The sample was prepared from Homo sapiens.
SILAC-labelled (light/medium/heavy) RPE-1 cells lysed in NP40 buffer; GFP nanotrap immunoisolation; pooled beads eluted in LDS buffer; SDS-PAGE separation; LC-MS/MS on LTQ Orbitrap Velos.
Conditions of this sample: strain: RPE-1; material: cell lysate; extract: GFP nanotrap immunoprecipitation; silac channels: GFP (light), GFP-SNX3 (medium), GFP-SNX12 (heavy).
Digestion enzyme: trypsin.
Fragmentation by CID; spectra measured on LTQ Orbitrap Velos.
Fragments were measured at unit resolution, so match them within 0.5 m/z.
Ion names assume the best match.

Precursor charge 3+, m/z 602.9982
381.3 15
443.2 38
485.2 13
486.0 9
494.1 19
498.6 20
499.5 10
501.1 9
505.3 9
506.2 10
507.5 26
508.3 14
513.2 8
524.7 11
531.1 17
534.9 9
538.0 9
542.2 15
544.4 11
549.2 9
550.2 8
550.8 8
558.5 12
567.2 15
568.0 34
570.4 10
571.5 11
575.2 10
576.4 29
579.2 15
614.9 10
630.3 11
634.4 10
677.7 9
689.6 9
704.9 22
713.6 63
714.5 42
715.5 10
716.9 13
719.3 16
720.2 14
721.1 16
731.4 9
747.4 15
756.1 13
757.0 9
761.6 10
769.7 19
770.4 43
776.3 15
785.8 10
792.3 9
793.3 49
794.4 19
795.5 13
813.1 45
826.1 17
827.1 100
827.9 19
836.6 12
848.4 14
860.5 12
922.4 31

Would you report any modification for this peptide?
Yes, as follows: a heavy SILAC label on R3, a heavy SILAC label on K9, a heavy SILAC label on R10 and a heavy SILAC label on K15.

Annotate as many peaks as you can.
381.3: y3, 443.2: y7++, 614.9: y10++, 721.1: y12++, 579.2: b5, 793.3: b7, 922.4: b8, 713.6: b12++, 770.4: b13++, 827.1: b14++, 794.4: b7 13C

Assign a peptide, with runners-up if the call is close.
AER[Label:13C(6)15N(4)]PDVDEK[Label:13C(6)15N(2)]R[Label:13C(6)15N(4)]SDLLK[Label:13C(6)15N(2)] - high

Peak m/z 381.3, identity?
The peak at m/z 381.3 is assigned to y3, which represents the last 3 residues (LLK), charge 1+.

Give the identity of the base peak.
At m/z 827.1: b14++, corresponding to the first 14 residues (AERPDVDEKRSDLL), charge 2+.

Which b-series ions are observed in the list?
b5, b7, b8, b12, b13 and b14.

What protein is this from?
Cytoplasmic dynein 1 heavy chain 1 (DYNC1H1, Q14204), residues 3719 to 3733.